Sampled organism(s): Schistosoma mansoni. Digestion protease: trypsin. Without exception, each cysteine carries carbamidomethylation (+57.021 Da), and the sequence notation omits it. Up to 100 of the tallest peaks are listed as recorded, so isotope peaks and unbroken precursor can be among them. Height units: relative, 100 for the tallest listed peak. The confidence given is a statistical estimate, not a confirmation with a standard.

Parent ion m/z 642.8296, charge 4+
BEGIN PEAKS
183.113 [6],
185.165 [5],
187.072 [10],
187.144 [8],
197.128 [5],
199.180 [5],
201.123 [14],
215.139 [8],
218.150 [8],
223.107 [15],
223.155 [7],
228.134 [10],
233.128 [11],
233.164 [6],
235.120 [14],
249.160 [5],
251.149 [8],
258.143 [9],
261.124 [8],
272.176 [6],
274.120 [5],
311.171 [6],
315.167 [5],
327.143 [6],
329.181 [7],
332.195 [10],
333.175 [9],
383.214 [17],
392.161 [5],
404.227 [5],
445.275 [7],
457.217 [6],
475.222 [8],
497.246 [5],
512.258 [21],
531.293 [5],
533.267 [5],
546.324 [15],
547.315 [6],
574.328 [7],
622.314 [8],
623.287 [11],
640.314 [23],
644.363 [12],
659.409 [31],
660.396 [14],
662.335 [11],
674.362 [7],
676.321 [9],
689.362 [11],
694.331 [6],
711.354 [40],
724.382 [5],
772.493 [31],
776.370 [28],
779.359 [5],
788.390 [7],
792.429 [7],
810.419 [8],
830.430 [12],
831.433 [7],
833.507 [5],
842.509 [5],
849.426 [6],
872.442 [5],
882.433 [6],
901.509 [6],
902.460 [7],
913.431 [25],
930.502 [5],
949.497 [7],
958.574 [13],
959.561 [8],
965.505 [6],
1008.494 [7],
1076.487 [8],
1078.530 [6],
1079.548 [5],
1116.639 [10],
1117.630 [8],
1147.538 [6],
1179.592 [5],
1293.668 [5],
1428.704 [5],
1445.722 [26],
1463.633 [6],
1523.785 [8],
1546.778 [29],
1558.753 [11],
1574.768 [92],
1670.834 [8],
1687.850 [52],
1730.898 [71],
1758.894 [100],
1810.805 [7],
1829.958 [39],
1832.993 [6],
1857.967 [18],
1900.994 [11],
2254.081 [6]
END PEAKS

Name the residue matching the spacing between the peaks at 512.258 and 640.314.
The match is glutamine (Q): gap 128.056, residue mass 128.059.

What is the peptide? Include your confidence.
RLFQENSWLRDELAVAQEAHR [99%]

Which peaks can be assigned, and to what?
mz,ion
1758.894,b14
1574.768,b12
1730.898,a14
1687.850,b13
711.354,y6
1829.958,a15
1546.778,a12
1445.722,b11
640.314,y5
512.258,y4
1857.967,b15
383.214,y3
623.287,y5-NH3
1670.834,b13-NH3
810.419,y7
674.362,b5
694.331,y6-NH3
1428.704,b11-NH3
Probable co-eluting peptide: GEMPPHIFSISDNAYHNMLQDR (4+), giving b2 187.072, y6 776.370, y7 913.431, y8 1076.487, y12 1463.633, y15 1810.805